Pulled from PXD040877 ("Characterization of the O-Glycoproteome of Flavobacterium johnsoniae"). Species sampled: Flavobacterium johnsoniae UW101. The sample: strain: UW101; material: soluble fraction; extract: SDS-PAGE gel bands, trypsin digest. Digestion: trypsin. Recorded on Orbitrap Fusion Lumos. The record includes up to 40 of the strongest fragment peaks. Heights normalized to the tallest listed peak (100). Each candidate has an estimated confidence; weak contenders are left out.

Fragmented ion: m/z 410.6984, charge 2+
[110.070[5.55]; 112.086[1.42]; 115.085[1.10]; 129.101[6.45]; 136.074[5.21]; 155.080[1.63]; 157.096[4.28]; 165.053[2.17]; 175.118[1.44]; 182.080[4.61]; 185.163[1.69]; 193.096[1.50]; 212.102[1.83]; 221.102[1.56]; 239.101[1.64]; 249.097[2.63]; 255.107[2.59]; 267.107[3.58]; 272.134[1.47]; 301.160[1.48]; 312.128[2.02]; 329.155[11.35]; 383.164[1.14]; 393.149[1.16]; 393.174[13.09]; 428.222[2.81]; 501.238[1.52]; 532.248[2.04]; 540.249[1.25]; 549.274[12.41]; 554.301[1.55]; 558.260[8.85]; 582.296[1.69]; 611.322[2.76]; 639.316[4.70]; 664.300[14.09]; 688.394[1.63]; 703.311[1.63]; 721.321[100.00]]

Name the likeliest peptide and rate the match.
VGDRPGGY
Match probability: 0.99
Could also be: -

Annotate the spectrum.
ion	m/z
y7	721.321
y6	664.300
y4	393.174
y5	549.274
internal GDR	329.155
a2	129.101
Imm-Y	136.074
b7	639.316
y1	182.080
b2	157.096
b4	428.222
a7	611.322
y5-NH3	532.248
internal PGG	212.102
b6	582.296
y2	239.101
internal PG	155.080
y7-H2O	703.311
a6	554.301
internal DR	272.134
Imm-R-NH3	112.086

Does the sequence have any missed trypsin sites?
The peptide contains none.

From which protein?
Large ribosomal subunit protein bL17 (rplQ, A5FN14), residues 87 to 94.

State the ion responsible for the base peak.
The signal at m/z 721.321 corresponds to y7, namely the last 7 residues (GDRPGGY), charge 1+.